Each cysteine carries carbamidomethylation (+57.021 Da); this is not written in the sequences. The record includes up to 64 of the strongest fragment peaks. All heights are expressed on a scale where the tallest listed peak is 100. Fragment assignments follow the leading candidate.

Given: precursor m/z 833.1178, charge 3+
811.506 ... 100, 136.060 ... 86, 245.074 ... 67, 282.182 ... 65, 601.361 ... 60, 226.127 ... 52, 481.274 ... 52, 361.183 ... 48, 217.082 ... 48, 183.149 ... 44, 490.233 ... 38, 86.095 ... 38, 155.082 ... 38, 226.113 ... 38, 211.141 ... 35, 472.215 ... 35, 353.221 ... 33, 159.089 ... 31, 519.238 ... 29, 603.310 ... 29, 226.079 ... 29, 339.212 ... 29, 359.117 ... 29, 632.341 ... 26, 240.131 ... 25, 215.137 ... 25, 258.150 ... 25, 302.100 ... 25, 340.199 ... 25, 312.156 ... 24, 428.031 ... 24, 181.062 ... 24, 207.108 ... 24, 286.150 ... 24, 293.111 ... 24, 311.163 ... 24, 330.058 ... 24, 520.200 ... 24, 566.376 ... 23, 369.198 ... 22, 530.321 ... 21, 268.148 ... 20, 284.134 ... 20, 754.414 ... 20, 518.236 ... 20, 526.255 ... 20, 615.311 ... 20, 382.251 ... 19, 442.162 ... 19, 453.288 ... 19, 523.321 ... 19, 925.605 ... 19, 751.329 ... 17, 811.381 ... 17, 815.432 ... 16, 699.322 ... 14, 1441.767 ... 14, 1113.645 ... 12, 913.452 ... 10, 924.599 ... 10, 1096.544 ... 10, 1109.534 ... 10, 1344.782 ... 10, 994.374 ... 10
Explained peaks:
  86.095 immonium L/I
  159.089 immonium W
  217.082 a2
  245.074 b2
  359.117 b3
  481.274 internal PLAAGA
  530.321 y6
  601.361 y7
  811.506 y9
  924.599 y10
  1441.767 y15
Hits:
#1 DENITVVWVPGAYELPLAAGALAK, probability 90%
Modifications: none
Formula: C116H181N27O34
Precursor mass error: +2.1 ppm
From protein: 6,7-dimethyl-8-ribityllumazine synthase (ribH, A6T5E8)
Neutral mass: 2496.332 Da
Order not shown by the fragments: D1-E2, I4-V9, P10-E14, P16-L17, A19-K24

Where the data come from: Species sampled: Klebsiella pneumoniae. Conditions of this sample: extract: phosphopeptide enrichment. The protease used was trypsin. Instrument of acquisition: TripleTOF 5600.